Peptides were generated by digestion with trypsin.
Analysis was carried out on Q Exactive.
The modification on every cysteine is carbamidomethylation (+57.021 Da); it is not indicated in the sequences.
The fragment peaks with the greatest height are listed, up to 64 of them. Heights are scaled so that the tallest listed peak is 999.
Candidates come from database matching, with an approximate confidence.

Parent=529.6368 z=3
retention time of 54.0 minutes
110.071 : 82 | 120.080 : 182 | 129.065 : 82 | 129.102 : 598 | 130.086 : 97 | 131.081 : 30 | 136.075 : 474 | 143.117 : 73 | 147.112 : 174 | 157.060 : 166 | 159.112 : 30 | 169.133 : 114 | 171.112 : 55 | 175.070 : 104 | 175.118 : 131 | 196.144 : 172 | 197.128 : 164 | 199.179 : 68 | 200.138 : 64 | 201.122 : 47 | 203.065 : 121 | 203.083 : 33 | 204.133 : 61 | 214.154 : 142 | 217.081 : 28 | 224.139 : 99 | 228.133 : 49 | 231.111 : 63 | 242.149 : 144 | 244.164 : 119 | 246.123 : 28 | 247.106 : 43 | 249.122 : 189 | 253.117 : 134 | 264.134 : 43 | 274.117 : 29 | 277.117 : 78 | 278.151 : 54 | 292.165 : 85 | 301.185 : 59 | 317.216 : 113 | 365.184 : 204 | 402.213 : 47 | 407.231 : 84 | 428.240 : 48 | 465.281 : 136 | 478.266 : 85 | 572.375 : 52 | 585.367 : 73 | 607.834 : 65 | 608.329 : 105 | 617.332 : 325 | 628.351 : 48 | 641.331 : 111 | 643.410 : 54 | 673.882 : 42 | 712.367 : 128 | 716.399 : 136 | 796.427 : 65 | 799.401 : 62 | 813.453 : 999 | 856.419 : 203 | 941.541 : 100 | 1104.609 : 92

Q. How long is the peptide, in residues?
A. Length: 13 residues.

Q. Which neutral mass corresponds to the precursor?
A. With 1.00728 as the proton mass, (m/z − 1.00728) × 3 = 1585.889 Da.

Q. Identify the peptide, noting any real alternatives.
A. QIIQYKPVSNQLR
Posterior probability: 0.99

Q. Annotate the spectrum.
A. {"136.08": "immonium Y", "175.12": "y1", "214.15": "a2", "224.14": "b2-H2O", "242.15": "b2", "407.23": "y7^2+", "465.28": "b4-H2O", "607.83": "y10-H2O^2+", "608.33": "y10-NH3^2+", "617.33": "y5", "716.40": "y6", "796.43": "y7-NH3", "813.45": "y7", "941.54": "y8", "1104.61": "y9"}
Probably mixed in: SDGSAYISMK (2+), giving y1 147.11, b2 203.07, y2 278.15, y3 365.18, y4 478.27, y5 641.33, y6 712.37, y7 799.40, y8 856.42